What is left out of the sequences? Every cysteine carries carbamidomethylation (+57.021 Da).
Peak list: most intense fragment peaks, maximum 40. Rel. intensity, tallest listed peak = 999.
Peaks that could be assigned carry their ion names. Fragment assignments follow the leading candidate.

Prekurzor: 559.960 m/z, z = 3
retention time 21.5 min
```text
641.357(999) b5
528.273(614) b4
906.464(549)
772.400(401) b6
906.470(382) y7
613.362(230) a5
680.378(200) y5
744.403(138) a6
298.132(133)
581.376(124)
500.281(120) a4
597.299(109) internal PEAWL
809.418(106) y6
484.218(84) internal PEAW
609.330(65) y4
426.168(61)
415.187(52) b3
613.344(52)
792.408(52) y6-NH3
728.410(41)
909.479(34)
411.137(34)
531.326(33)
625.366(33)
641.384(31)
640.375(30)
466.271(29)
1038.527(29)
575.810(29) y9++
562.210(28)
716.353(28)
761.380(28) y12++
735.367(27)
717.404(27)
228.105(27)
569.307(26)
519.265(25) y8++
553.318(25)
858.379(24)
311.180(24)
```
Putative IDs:
1) REELIMPEAWLYK 99%
Modifications: none
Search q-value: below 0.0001
Taxon: Akkermansia muciniphila
Measured neutral mass: 1676.858 Da
Order not fixed by the main ion series: W10-K13

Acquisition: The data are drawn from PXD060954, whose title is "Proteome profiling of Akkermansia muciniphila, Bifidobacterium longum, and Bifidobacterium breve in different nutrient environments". The sample was sourced from Akkermansia muciniphila ATCC BAA-835. Sample conditions: strain: ATCC BAA-835; treatment: monoculture; medium: BHI base medium; material: cell pellet; time: 24 h. Enzyme used for proteolysis: trypsin. MS/MS acquired on timsTOF Pro.